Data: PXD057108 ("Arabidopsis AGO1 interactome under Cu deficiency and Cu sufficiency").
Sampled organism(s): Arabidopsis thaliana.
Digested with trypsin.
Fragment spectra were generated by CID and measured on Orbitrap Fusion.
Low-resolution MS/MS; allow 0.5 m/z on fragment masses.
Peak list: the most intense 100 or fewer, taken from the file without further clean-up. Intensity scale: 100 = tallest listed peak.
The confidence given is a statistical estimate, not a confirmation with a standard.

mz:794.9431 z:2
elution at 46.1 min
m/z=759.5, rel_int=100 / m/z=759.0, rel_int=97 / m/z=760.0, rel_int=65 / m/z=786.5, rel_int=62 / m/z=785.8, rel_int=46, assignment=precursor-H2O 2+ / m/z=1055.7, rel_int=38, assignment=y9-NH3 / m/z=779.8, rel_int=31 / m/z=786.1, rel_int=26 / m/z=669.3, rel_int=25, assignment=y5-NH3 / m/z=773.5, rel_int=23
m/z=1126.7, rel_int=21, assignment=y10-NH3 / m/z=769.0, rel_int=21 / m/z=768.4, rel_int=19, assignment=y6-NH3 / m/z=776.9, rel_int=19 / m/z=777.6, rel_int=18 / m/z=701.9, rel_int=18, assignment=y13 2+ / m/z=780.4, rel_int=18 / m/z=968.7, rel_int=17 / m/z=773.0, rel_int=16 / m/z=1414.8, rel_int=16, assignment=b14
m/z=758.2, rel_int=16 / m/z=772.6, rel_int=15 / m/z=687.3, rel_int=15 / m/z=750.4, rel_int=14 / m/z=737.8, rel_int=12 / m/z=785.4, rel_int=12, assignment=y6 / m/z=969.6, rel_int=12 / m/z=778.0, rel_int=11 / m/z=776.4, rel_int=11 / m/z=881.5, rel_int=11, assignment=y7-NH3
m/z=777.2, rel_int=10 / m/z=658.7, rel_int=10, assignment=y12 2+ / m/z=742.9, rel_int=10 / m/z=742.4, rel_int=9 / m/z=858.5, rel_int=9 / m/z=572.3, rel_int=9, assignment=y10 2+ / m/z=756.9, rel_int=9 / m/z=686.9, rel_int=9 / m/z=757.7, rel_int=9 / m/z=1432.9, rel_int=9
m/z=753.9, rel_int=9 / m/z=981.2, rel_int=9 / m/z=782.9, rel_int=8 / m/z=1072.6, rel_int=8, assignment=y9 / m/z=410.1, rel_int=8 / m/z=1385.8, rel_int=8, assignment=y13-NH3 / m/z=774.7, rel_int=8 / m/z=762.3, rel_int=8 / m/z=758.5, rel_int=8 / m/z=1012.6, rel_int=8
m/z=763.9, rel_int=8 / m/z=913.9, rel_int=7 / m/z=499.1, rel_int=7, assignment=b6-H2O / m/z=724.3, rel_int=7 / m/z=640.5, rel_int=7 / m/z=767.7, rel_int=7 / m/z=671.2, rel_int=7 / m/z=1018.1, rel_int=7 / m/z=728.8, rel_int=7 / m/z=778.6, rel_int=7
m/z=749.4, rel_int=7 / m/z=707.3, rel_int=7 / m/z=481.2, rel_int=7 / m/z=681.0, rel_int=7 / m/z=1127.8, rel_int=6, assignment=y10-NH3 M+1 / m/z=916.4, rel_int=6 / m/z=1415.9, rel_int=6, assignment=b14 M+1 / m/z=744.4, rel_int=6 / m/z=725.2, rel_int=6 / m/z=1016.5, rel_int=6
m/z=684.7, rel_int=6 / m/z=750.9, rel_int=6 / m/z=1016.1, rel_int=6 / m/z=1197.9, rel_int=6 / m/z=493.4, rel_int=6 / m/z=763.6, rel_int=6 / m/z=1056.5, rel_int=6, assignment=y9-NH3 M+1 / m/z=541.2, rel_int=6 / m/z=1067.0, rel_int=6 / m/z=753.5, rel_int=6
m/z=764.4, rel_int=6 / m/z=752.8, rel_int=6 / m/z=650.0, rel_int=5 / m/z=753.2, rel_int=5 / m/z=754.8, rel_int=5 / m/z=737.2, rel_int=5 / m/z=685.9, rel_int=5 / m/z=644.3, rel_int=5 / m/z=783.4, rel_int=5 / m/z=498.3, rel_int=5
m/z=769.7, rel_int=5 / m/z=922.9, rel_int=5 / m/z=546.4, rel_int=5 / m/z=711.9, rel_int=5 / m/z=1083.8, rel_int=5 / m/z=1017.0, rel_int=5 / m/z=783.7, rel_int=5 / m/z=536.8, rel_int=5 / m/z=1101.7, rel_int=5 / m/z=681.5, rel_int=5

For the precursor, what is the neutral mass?
Neutral mass: 1587.872 Da; formula: (m/z − 1.00728) × 2.

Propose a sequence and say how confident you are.
SVSTAASSLVQNLRR (firm, 99%)

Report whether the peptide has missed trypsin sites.
n = 1; after R14.

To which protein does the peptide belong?
Furry (F13G24.260, Q9SD78), residues 4 to 18; it is shared, with other genes numbering 2.

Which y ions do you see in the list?
y6, y9, y10, y12 and y13.

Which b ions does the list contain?
b14.